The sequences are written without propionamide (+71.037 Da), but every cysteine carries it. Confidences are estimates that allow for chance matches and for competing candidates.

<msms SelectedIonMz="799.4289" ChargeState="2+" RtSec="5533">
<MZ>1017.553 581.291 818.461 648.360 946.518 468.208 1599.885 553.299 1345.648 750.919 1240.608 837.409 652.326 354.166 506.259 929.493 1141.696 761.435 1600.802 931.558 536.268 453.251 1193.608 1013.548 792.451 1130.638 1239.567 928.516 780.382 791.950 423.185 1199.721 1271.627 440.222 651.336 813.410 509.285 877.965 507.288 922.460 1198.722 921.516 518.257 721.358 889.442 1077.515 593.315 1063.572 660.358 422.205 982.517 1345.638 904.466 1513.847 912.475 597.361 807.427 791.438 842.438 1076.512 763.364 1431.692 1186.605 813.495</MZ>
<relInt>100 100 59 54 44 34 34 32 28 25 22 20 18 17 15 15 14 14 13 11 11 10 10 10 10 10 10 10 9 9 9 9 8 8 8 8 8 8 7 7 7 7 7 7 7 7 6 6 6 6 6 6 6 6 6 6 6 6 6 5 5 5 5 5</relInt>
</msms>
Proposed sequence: (pyro)-QLENIAQGIGTELTK, probability 0.99
Molecular formula: C69H116N18O25; Calculated mass: 1596.8359 Da; Precursor error: +4.6 ppm; Explained intensity: 55%; Cleavages seen: 7 of 14; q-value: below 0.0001; Protein match: Serine/threonine-protein phosphatase 4 regulatory subunit 4 (PPP4R4, Q6NUP7); Measured neutral mass: 1596.843 Da
What each peak is:
* 1017.553 = y10
* 581.291 = b5
* 818.461 = y8
* 648.360 = y6
* 946.518 = y9
* 468.208 = b4
* 553.299 = a5
* 837.409 = b8
* 652.326 = b6
* 354.166 = b3
* 929.493 = y9-NH3
* 761.435 = y7
* 1130.638 = y11
* 928.516 = y9-H2O
* 780.382 = b7
* 509.285 = y10++
* 763.364 = b7-NH3

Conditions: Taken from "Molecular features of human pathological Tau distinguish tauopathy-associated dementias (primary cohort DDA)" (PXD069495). Derived from Homo sapiens. Proteins were subjected to digestion with trypsin. Acquisition was done on timsTOF Pro.